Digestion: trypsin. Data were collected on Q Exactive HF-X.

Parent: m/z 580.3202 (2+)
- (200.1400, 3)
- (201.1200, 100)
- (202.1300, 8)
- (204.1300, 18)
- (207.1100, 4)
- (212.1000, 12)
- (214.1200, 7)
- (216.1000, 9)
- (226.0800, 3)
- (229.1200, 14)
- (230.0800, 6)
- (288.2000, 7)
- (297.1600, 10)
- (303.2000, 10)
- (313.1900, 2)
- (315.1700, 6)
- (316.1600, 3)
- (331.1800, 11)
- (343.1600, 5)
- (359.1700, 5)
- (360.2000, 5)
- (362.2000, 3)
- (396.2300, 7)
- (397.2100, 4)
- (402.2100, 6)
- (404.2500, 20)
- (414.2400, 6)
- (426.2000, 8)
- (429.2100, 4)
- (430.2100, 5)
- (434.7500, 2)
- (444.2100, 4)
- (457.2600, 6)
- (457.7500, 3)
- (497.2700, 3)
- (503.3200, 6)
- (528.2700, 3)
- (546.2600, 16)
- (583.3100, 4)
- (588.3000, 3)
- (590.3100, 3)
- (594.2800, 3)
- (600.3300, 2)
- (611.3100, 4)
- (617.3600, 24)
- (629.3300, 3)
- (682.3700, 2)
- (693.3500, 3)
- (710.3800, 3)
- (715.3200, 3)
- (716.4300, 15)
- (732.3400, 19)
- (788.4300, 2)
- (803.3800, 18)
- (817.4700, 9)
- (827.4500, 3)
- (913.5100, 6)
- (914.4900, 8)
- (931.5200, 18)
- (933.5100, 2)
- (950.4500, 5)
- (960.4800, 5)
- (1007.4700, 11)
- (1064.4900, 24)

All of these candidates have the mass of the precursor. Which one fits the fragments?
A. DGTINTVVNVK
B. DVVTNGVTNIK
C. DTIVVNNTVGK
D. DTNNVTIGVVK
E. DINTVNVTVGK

DINTVNVTVGK, choice E.

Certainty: firm
Ions assigned:
- 201.1200: a2
- 214.1200: VN internal
- 229.1200: b2
- 303.2000: y3
- 315.1700: a3
- 343.1600: b3
- 404.2500: y4
- 426.2000: b4-H2O
- 429.2100: NTVN internal
- 444.2100: b4
- 457.2600: y9-H2O++
- 457.7500: y9-NH3++
- 503.3200: y5
- 600.3300: y6-NH3
- 617.3600: y6
- 716.4300: y7
- 817.4700: y8
- 913.5100: y9-H2O
- 914.4900: y9-NH3
- 931.5200: y9